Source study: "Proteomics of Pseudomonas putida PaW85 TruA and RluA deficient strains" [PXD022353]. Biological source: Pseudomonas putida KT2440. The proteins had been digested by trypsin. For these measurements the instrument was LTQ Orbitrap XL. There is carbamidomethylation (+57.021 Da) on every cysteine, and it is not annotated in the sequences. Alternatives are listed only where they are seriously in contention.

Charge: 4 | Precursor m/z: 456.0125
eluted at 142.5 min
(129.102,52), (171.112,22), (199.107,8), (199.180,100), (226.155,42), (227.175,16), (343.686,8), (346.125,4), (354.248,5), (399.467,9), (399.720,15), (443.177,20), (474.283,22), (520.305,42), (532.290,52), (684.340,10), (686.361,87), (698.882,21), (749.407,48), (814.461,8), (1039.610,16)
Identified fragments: 474.28 [y3+], 686.36 [y5+], 343.69 [y5++], 814.46 [y6+], 1039.61 [y8+], 520.31 [y8++], 698.88 [y11++], 749.41 [y12++], 532.29 [y13+++], 399.47 [y13++++], 227.18 [b2+], 199.18 [a2+], 171.11 [int PT-CO], 199.11 [int PT], 226.16 [int PK], 346.13 [int TDE], 354.25 [int PKK], 443.18 [int PTDE], 399.72 [y13++++ iso1]
Possible identities:
1. IIPTDELPKKPDWIR (prob. 0.99)
Modifications: none; Theoretical neutral mass: 1820.0196 Da; Precursor error: +0.7 ppm; Bond coverage: 7 of 14; Protein's organism: Pseudomonas putida; Residues whose order the peaks leave open: D5-L7, P8-K9, P11-D12, W13-R15